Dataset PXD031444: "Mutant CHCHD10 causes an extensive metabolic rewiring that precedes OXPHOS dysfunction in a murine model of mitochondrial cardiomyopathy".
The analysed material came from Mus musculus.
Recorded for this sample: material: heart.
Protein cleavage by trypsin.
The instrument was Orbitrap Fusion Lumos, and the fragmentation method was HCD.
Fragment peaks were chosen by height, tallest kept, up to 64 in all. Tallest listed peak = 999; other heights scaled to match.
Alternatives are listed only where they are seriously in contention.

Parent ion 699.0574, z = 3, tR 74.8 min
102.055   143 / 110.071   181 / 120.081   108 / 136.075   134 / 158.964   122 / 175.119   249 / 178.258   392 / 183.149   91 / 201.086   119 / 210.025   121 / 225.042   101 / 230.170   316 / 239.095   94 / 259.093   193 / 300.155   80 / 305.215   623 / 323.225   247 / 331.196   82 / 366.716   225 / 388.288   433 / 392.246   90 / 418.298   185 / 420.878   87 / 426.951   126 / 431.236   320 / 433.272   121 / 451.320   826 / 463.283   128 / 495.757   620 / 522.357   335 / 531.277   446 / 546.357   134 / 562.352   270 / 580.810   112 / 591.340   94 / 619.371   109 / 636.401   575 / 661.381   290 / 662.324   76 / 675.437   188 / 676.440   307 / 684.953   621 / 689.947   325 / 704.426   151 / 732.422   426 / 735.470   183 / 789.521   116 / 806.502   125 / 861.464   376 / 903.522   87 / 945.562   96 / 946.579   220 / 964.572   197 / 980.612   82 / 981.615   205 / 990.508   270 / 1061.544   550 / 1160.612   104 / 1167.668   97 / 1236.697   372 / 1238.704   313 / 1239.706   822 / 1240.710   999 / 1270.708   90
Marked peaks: 451.320 is y1 +K[TMTpro]; 522.357 is y2 +A; 636.401 is y3 +N; 735.470 is y4 +V; 806.502 is y5 +A; 418.298 is b1 +[TMTpro]-L; 546.357 is b2 +Q; 661.381 is b3 +D; 732.422 is b4 +A; 861.464 is b5 +E; 990.508 is b6 +E; 1061.544 is b7 +A; 1160.612 is b8 +V; 619.371 is y3-NH3; 704.426 is a4; 300.155 is int(EAV); 102.055 is Imm-E; 305.215 is tag ion
Candidate: [TMTpro]-LQDAEEAVEAVNAK[TMTpro]
How sure: very strong
Error: +2.4 ppm; Intensity explained: 34%; Cleavages seen: 13 of 13; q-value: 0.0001; Measured neutral mass: 2094.150 Da; Residues whose order the peaks leave open: none